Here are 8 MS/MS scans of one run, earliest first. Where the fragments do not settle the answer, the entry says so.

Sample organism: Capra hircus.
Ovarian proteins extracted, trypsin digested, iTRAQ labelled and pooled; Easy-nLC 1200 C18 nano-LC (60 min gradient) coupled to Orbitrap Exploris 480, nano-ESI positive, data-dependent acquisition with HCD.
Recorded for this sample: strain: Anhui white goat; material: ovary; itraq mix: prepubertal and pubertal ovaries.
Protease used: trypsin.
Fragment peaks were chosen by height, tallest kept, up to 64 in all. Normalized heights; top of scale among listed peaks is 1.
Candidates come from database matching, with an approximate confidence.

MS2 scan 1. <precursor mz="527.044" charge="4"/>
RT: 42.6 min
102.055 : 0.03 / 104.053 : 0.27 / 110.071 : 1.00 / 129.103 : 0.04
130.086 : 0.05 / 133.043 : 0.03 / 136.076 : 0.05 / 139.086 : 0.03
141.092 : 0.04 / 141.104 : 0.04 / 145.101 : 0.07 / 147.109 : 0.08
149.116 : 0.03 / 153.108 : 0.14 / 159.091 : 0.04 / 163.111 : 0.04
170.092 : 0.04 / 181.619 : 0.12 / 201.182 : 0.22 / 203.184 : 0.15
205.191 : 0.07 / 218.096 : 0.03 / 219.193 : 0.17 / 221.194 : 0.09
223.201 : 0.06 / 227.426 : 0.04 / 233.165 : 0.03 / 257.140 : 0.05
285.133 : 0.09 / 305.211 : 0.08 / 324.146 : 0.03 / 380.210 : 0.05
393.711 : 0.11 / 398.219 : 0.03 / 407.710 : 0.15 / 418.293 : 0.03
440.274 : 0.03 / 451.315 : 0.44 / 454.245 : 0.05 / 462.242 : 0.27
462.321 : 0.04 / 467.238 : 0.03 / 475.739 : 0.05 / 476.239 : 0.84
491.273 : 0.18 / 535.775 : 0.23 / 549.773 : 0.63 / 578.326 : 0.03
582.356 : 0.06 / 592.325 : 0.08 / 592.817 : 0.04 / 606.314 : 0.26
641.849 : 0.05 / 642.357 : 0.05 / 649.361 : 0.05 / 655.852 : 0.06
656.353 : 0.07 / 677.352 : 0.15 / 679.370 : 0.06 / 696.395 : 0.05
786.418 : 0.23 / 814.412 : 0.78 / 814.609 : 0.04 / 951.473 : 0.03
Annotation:
451.315,y1+
582.356,y2+
696.395,y3+
491.273,b1+
677.352,b2+
814.412,b3+
407.710,b3++
951.473,b4+
476.239,b4++
549.773,b5++
606.314,b6++
655.852,b7++
679.370,y3-NH3+
467.238,b4-H2O++
649.361,a2+
786.418,a3+
257.140,int HF-CO
285.133,int HF
324.146,int WH
398.219,int HFL
104.053,imm(M)
110.071,imm(H)
159.091,imm(W)
305.211,intact tag
656.353,b7++ M+1
Hits: {"(+304.21)-E(+57.02)WHHFLVVNMK(+304.21)": "90%"}
PTMs: an iTRAQ 8-plex tag on the N-terminus, carbamidomethylation on E1 and an iTRAQ 8-plex tag on K11 | Molecular formula: C84[13C]14H149N25[15N]2O22S | Calculated mass: 2104.1502 Da | Observed mass: 2104.147 Da

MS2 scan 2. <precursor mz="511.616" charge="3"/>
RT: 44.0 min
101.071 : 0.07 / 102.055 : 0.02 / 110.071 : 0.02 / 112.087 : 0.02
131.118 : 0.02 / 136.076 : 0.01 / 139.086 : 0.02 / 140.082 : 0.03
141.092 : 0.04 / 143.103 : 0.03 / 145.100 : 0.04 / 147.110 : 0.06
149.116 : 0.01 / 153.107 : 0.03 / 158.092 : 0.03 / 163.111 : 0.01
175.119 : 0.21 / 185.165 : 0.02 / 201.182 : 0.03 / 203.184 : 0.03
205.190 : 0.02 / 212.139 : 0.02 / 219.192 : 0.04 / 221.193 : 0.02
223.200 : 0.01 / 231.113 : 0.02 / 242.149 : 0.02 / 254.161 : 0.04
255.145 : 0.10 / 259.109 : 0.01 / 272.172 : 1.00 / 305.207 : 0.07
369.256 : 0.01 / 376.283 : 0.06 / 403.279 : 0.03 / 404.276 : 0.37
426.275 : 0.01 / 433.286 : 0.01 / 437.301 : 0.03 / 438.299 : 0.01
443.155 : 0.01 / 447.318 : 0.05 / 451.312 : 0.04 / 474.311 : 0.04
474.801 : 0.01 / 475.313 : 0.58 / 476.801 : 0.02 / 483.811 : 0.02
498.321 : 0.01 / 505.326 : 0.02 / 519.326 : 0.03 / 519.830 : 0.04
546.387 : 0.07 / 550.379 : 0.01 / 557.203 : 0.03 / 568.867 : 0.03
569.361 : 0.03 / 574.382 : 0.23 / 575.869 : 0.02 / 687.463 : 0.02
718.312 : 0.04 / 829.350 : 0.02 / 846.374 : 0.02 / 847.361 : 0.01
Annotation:
175.119,y1+
272.172,y2+
718.312,y6+
846.374,y7+
404.276,b1+
475.313,b2+
574.382,b3+
687.463,b4+
158.092,y1-NH3+
254.161,y2-H2O+
255.145,y2-NH3+
829.350,y7-NH3+
376.283,a1+
447.318,a2+
546.387,a3+
242.149,int IQ
101.071,imm(Q)
112.087,imm(R-NH3)
Hits: {"(+304.21)-VAVIQFS(-18.01)DDPR": "35%", "(+304.21)-VAVIQFSD(-18.01)DPR": "25%", "(+304.21)-VAVIQFSDD(-18.01)PR": "25%"}
The site of the modification is ambiguous.
Observed mass: 1531.826 Da

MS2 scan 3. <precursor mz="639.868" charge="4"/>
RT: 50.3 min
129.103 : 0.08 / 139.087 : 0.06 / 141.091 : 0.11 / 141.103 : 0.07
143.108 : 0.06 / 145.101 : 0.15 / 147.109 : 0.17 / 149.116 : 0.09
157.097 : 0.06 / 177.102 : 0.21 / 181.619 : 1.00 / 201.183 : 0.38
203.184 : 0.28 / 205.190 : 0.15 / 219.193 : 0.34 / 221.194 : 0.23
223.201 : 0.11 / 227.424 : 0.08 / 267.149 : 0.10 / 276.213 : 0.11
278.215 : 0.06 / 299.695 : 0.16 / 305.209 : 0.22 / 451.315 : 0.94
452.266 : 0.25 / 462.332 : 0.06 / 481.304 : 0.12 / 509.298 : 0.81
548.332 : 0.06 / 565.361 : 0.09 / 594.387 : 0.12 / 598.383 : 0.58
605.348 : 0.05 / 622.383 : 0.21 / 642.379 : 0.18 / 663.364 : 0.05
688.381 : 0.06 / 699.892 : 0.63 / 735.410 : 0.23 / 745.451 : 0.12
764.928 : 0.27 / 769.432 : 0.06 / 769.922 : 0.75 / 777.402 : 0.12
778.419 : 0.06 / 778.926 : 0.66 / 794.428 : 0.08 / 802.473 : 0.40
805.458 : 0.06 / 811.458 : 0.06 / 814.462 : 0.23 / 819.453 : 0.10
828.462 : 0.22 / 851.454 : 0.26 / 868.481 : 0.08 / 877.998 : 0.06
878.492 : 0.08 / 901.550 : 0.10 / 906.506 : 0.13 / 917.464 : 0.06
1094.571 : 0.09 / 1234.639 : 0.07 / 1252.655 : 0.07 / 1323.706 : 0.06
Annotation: no ion series assigned
Hits: unidentified
Observed mass: 2555.443 Da

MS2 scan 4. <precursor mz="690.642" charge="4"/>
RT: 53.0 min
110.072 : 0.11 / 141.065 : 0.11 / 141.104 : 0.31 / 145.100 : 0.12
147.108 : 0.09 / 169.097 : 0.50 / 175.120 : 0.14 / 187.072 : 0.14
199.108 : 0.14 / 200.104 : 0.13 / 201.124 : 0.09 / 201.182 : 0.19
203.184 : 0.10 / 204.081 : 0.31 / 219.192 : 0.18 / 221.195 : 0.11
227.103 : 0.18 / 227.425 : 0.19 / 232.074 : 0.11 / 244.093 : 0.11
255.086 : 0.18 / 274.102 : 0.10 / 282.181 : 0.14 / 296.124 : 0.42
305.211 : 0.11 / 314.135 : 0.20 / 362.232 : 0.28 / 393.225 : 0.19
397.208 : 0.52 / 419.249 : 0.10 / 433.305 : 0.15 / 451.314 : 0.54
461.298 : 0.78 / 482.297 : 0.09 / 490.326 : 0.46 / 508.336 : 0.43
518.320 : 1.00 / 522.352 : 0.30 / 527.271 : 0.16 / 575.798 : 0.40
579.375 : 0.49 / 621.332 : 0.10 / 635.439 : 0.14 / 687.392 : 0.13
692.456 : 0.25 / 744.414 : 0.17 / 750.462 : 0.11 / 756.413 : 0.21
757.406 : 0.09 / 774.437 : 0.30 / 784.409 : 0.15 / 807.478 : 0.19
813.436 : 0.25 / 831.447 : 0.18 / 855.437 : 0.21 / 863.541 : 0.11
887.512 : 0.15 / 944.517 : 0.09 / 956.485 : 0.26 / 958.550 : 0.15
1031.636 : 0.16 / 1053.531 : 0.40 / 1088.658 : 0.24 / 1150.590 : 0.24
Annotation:
451.314,y1+
522.352,y2+
635.439,y3+
750.462,y4+
863.541,y5+
1031.636,y7+
362.232,b1+
461.298,b2+
687.392,b4+
774.437,b5+
887.512,b6+
958.550,b7+
756.413,b5-H2O+
433.305,a2+
200.104,int GAA
282.181,int LPA
296.124,int PES-H2O
314.135,int PES
397.208,int PALD
305.211,intact tag
Hits: {"(+304.21)-GVPESLASGE(+57.02)GAAAGLPALDLAK(+304.21)": "55%"}
Observed mass: 2758.539 Da

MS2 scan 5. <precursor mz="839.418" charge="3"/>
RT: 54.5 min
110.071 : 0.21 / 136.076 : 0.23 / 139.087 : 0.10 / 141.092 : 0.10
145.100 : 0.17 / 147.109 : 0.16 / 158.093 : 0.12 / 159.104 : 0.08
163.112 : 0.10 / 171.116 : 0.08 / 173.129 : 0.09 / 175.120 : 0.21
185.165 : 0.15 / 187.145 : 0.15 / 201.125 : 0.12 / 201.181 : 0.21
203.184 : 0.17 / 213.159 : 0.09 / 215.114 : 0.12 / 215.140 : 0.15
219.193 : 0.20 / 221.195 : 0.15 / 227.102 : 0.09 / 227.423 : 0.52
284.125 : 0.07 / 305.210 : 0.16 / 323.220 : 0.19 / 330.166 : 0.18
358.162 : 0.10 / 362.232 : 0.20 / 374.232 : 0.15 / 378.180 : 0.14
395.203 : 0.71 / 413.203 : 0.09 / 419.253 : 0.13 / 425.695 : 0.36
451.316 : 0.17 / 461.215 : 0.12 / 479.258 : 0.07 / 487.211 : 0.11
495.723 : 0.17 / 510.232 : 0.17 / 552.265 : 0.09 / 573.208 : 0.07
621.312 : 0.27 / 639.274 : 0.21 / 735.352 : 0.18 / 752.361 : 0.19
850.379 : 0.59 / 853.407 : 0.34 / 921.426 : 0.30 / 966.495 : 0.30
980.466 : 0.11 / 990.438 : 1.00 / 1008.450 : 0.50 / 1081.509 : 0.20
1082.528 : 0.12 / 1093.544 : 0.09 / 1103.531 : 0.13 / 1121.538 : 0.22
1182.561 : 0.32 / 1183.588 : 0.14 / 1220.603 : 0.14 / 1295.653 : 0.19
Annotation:
175.120,y1+
395.203,y3+
510.232,y4+
639.274,y5+
752.361,y6+
853.407,y7+
966.495,y8+
1081.509,y9+
1182.561,y10+
1295.653,y11+
362.232,b1+
419.253,b2+
621.312,b4+
735.352,b5+
850.379,b6+
921.426,b7+
1008.450,b8+
1121.538,b9+
1220.603,b10+
158.093,y1-NH3+
215.114,y2-NH3+
378.180,y3-NH3+
990.438,b8-H2O+
1103.531,b9-H2O+
1093.544,a9+
173.129,int SL-CO
185.165,int LV-CO
187.145,int IT-CO
201.125,int SL
213.159,int LV
215.140,int IT
330.166,int ITD
358.162,int LED
136.076,imm(Y)
305.210,intact tag
Hits: {"(+304.21)-GGSDNDASLVITDLTLEDYGR picked at isotope +1": "99%"}
PTMs: an iTRAQ 8-plex tag on the N-terminus | Molecular formula: C99[13C]7H171N28[15N]O41 | Calculated mass: 2514.2392 Da | Observed mass: 2515.232 Da (M+1 peak)

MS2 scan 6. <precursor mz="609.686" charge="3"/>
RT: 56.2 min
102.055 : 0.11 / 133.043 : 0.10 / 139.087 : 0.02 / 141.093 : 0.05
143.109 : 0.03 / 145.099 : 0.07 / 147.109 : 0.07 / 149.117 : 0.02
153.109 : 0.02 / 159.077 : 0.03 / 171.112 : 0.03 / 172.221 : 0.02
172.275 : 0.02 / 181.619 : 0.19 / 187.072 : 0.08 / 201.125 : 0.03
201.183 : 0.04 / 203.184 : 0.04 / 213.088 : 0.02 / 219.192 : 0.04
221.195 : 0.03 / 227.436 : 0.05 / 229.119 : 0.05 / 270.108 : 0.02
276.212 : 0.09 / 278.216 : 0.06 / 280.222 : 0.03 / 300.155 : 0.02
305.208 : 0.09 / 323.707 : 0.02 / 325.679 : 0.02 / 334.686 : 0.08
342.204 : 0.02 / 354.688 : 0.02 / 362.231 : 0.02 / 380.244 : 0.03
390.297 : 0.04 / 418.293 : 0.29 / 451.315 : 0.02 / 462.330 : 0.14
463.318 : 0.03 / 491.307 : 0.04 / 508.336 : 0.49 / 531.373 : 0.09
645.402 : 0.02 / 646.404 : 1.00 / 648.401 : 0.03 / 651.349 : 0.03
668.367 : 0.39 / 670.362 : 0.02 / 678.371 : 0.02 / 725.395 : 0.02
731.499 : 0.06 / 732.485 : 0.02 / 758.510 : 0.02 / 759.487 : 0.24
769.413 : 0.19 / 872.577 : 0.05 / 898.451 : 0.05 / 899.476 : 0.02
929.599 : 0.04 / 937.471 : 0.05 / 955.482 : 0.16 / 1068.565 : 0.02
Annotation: no ion series assigned
Hits: no confident match
Observed mass: 1826.036 Da

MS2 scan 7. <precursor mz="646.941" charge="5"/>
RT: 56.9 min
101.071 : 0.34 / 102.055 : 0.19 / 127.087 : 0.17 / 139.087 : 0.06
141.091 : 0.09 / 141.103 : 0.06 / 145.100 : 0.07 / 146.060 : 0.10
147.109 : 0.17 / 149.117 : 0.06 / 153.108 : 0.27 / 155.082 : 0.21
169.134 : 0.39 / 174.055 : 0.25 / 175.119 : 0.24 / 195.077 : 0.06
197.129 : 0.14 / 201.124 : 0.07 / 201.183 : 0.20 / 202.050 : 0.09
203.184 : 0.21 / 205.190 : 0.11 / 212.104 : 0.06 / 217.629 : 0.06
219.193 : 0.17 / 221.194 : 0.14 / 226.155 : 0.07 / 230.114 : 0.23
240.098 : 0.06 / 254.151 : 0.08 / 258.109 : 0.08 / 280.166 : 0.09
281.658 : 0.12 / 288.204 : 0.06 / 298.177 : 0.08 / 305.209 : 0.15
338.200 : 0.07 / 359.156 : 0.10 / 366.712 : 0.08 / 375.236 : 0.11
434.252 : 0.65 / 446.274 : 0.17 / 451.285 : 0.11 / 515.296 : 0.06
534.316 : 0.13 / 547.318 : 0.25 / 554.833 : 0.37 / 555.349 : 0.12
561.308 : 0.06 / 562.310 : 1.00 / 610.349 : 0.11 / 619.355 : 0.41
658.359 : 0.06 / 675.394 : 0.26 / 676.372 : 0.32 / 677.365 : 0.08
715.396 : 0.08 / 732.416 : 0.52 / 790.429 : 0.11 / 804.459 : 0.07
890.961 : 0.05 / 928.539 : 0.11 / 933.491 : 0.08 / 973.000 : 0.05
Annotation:
175.119,y1+
288.204,y2+
375.236,y3+
446.274,y4+
547.318,y5+
676.372,y6+
554.833,y7++
619.355,y8++
790.429,y11++
973.000,y13++
434.252,b1+
562.310,b2+
675.394,b3+
732.416,b4+
928.539,b6+
610.349,y8-H2O++
890.961,y12-NH3++
658.359,b3-NH3+
715.396,b4-NH3+
534.316,a2+
127.087,int GP-CO
155.082,int GP
169.134,int PV-CO
197.129,int PV
201.124,int VT
212.104,int TQ-H2O
230.114,int TQ
240.098,int QE-H2O
254.151,int GPV
258.109,int QE
280.166,int PVT-H2O
298.177,int PVT
359.156,int TQE
101.071,imm(Q)
102.055,imm(E)
Hits: {"(+304.21)-EQLGPVTQEFW(+31.99)DNLEK(+304.21)ETASLR": "85%"}
PTMs: an iTRAQ 8-plex tag on the N-terminus, dioxidation on W11 and an iTRAQ 8-plex tag on K16 | Molecular formula: C128[13C]14H224N36[15N]2O47 | Calculated mass: 3229.6716 Da | Observed mass: 3229.669 Da

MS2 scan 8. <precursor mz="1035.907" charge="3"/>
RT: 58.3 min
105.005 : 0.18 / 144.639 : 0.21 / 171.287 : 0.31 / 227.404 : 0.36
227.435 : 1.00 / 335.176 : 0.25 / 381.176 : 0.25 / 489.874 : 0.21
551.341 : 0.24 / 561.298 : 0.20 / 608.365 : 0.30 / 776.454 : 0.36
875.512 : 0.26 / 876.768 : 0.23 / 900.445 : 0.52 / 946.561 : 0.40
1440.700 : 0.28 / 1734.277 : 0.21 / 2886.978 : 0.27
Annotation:
561.298,y5+
900.445,y9+
1440.700,y15+
551.341,b2+
608.365,b3+
776.454,b5+
875.512,b6+
946.561,b7+
381.176,int PGPE
Hits: {"(+304.21)-VFGPAVALLPGPELPASGLDGPQGGELSR": "90%"}
PTMs: an iTRAQ 8-plex tag on the N-terminus | Molecular formula: C133[13C]7H225N36[15N]O42 | Calculated mass: 3104.6813 Da | Observed mass: 3104.699 Da